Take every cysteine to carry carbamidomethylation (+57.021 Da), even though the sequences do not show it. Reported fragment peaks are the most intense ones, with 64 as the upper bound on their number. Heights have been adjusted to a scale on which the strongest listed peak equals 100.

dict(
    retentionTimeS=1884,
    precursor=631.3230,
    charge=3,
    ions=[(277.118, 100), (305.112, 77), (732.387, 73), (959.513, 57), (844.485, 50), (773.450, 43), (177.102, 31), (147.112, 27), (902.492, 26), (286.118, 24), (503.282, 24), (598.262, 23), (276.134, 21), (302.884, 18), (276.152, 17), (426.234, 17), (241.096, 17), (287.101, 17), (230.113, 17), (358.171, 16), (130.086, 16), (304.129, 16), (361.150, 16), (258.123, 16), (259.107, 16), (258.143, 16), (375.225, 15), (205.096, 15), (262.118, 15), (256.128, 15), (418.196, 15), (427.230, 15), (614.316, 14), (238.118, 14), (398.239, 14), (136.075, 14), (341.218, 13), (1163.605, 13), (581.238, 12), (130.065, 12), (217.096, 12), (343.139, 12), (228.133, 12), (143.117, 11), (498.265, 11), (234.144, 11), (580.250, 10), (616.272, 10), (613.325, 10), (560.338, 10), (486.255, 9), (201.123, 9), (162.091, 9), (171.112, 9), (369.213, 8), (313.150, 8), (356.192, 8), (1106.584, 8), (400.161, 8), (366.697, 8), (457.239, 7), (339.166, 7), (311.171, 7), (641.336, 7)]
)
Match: [Acetyl]-NFGPTGIGFGGLTQQVEK [80%]
Precursor neutral mass: 1890.947 Da
Assignments: y6 = 732.387 | y9 = 959.513 | y1 = 147.112 | y8 = 902.492 | b2-18 = 286.118 | y4 = 503.282 | b6-18 = 598.262 | a2 = 276.134 | y2 = 276.152 | int. PTGIG = 426.234 | b2-17 = 287.101 | int. TQQ = 358.171 | y1-17 = 130.086 | b2 = 304.129 | b3 = 361.150 | y2-18 = 258.143 | y3 = 375.225 | int. GFG = 262.118 | int. GPT = 256.128 | y5-17 = 614.316 | int. GPT-18 = 238.118 | y11 = 1163.605 | b3-18 = 343.139 | int. GIG = 228.133 | b6 = 616.272 | y5-18 = 613.325 | y4-17 = 486.255 | int. PTGI = 369.213 | int. GPTG = 313.150 | int. QQV = 356.192 | y10 = 1106.584 | y6^2 = 366.697 | int. TQQV = 457.239

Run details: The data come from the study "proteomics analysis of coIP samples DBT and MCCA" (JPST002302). Organism(s): Mus musculus. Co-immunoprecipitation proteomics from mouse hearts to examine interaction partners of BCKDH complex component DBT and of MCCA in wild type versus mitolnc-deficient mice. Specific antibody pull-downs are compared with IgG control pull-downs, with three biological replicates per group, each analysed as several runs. Sample details: genotype: wild type; treatment: anti-MCCA antibody pull-down. Digestion protease: trypsin. Run on Q Exactive, fragmented with HCD.